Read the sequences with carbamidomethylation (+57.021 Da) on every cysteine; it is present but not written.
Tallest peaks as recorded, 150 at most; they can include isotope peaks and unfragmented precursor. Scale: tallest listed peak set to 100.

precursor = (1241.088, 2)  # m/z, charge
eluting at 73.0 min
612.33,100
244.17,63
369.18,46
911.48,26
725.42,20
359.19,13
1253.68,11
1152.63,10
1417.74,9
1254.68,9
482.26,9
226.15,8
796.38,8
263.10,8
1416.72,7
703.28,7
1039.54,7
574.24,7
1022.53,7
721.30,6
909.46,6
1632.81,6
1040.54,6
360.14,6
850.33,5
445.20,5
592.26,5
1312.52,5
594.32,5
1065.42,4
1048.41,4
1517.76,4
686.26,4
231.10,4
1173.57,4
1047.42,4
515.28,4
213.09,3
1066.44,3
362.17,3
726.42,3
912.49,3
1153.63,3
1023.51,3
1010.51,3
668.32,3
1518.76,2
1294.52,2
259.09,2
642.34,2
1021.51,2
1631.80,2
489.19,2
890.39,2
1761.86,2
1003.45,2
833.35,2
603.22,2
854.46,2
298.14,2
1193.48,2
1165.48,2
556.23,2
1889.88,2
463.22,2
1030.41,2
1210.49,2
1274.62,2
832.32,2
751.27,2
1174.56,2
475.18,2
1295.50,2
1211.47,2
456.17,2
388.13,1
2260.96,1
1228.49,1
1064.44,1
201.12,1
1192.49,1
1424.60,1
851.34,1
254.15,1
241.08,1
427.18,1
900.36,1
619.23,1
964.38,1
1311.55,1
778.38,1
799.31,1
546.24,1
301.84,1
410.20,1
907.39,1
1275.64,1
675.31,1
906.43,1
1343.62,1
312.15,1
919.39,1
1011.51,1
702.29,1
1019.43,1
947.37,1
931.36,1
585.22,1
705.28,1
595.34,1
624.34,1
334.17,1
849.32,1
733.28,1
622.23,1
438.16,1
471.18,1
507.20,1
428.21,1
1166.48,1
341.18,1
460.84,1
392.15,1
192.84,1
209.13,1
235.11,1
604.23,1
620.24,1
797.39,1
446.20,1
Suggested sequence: FDVTEEENTYTLQGELPGVDPK [99%]
Modified residues: none
Monoisotopic mass: 2480.1595 Da
Protein match: SHSP domain-containing protein (SMACR_09240, A0A8S8ZPG0)
Protein positions: 62-83
Protein's organism: Sordaria macrospora
Measured neutral mass: 2480.161 Da
Residues the ladder does not order: F1-D2, G18-V19, P21-K22
Peak labels: y6 612.33, y2 244.17, internal PGVD 369.18, y9 911.48, y7 725.42, y3 359.19, y12 1253.68, y11 1152.63, y12 M+1 1254.68, y2-H2O 226.15, b2 263.10, y13 1416.72, b6-H2O 703.28, y10 1039.54, b5-H2O 574.24, y10-NH3 1022.53, b6 721.30, internal TEE 360.14, b7 850.33, b4-H2O 445.20, b5 592.26, b11-NH3 1312.52, y6-H2O 594.32, b9 1065.42, b9-NH3 1048.41, y14 1517.76, internal TE 231.10, b9-H2O 1047.42, y5 515.28, internal DP 213.09, b3 362.17, y7 M+1 726.42, y9 M+1 912.49, y11 M+1 1153.63, y14 M+1 1518.76, internal EE 259.09, y10-H2O 1021.51, y15 1631.80, y8 854.46, y17 1889.88, b4 463.22, b10-H2O 1210.49, b7-H2O 832.32, b10-NH3 1211.47, internal EEE 388.13, b10 1228.49, internal VT 201.12, b12-H2O 1424.60, b7 M+1 851.34, internal PGV 254.15, internal EE-H2O 241.08, b8 964.38, b11-H2O 1311.55, internal VDP 312.15, b8-NH3 947.37, a3 334.17, internal LQGE 428.21, y3-H2O 341.18, a2 235.11, b4-H2O M+1 446.20

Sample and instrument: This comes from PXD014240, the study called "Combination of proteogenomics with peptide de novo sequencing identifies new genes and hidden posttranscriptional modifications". Species: Sordaria macrospora. Cleaved with trypsin.